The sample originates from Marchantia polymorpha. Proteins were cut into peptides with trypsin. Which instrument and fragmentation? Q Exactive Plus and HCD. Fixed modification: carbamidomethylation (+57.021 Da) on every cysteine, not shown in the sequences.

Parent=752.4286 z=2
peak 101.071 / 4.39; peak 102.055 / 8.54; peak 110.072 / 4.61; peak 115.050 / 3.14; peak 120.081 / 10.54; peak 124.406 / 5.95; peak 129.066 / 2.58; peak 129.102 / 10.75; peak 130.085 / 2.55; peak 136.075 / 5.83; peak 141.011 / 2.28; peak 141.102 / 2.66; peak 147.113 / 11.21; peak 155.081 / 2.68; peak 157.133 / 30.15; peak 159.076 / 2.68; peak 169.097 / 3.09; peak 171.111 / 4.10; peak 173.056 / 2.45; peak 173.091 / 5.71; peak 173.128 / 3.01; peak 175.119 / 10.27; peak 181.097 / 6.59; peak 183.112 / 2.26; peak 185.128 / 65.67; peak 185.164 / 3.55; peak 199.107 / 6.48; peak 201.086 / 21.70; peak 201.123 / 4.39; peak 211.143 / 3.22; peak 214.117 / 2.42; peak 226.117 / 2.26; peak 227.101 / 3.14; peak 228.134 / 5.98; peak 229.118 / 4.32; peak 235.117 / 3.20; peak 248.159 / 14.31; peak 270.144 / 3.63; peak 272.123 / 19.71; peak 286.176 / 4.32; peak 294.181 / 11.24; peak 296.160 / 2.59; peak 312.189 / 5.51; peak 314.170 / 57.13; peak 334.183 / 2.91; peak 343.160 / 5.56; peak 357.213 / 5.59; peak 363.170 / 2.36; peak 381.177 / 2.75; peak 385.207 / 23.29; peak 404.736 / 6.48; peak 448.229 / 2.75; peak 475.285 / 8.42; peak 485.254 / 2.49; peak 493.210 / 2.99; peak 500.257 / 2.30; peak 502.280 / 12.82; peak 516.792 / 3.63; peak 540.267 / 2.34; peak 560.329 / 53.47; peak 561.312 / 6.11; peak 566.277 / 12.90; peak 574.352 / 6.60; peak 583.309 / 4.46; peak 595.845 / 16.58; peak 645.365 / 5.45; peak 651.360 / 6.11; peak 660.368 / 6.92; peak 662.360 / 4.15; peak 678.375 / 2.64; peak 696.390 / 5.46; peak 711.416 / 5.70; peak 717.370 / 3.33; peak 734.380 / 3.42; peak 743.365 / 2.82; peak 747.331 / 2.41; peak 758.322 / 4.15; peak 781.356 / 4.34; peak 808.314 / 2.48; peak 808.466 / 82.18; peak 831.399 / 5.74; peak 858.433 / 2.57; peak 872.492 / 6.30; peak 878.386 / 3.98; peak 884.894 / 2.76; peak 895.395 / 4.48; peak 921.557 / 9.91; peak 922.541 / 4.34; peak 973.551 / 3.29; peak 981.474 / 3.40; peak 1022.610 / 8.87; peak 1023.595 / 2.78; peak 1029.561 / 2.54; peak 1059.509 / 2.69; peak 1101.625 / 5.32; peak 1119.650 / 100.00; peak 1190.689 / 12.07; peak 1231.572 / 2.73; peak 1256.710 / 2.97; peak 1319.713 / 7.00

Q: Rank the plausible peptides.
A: LAEAPTLPHVNITK (confidence 99%)

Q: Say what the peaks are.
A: 147.113: y1, 248.159: y2, 475.285: y4, 574.352: y5, 711.416: y6, 808.466: y7, 404.736: y7^2, 921.557: y8, 1022.610: y9, 1119.650: y10, 560.329: y10^2, 1190.689: y11, 595.845: y11^2, 1319.713: y12, 660.368: y12^2, 185.128: b2, 314.170: b3, 385.207: b4, 583.309: b6, 696.390: b7, 1029.561: b10, 1256.710: b12, 129.102: y1-H2O, 130.085: y1-NH3, 1101.625: y10-H2O, 651.360: y12-H2O^2, 296.160: b3-H2O, 678.375: b7-H2O, 157.133: a2, 286.176: a3, 357.213: a4, 141.102: internal AP-CO, 169.097: internal AP, 171.111: internal PT-CO, 173.091: internal AE-CO, 181.097: internal PT-H2O, 199.107: internal PT, 201.086: internal AE, 211.143: internal LP, 214.117: internal VN, 228.134: internal NI, 235.117: internal PH, 270.144: internal APT, 272.123: internal AEA, 294.181: internal PTL-H2O, 312.189: internal PTL, 448.229: internal PHVN, 561.312: internal PHVNI, 662.360: internal PHVNIT, 102.055: imm. E, 110.072: imm. H

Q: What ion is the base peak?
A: What appears at m/z 1119.650 is y10, namely the last 10 residues (PTLPHVNITK), charge 1+.

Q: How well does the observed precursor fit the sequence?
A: Taking 752.4301 as the calculated m/z, the error equals -2.0 ppm.

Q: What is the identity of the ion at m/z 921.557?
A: Peak at m/z 921.557, assigned y8: the last 8 residues (LPHVNITK), charge 1+.